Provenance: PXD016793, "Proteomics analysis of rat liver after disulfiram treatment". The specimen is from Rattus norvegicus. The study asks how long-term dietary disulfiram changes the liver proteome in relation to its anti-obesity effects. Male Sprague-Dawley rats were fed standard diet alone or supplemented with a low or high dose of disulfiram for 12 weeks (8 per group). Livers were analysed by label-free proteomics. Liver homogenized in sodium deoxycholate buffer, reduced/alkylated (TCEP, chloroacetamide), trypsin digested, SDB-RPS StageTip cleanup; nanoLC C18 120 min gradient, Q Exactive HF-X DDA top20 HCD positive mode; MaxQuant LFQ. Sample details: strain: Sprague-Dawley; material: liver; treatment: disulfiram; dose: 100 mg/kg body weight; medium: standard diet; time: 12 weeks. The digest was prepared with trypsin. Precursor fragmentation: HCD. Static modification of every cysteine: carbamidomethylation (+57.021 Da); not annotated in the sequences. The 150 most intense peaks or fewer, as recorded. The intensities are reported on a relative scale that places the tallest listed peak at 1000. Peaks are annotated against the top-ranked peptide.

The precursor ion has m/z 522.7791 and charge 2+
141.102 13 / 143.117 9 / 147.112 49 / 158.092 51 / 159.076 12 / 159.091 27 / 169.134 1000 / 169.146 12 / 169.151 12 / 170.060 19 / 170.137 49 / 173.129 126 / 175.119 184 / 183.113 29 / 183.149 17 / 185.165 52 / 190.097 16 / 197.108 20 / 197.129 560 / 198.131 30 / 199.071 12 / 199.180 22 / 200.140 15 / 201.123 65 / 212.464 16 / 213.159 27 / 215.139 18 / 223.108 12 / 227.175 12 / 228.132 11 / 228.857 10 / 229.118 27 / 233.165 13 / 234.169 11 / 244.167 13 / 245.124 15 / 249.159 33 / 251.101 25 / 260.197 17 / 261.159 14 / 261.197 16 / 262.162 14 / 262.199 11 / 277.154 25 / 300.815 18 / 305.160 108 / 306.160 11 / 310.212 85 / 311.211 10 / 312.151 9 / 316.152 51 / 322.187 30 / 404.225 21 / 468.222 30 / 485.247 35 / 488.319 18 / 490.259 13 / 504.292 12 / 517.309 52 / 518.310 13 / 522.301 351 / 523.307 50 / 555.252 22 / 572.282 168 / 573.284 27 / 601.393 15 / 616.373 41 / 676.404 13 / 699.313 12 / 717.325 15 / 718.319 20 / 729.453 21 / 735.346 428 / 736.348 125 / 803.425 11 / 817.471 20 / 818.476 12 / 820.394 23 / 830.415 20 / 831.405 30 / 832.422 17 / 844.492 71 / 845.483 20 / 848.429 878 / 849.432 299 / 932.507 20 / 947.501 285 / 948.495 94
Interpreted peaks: y1 +R 175.119; y2 +F 322.187; y3 +Y 485.247; y4 +S 572.282; y5 +Y 735.346; y6 +L 848.429; y7 +V 947.501; b2 +PV 197.129; b3 +L 310.212; y1-NH3 158.092; y2-NH3 305.160; y3-NH3 468.222; y4-NH3 555.252; y5-NH3 718.319; y6-H2O 830.415; y6-NH3 831.405; a2 169.134; VL-CO internal 185.165; VL internal 213.159; YS-CO internal 223.108; LY-CO internal 249.159; YS internal 251.101; LY internal 277.154; b2 M+1 198.131; y4 M+1 573.284; y5 M+1 736.348; y6 M+1 849.432
Suggested sequence: PVLYSYFR, probability 0.99
PTMs: none; Theoretical neutral mass: 1043.5440 Da; Share of listed intensity explained: 72%; Cleavages seen: 7 of 7; Protein: Maleylacetoacetate isomerase (Gstz1, P57113); Neutral mass: 1043.544 Da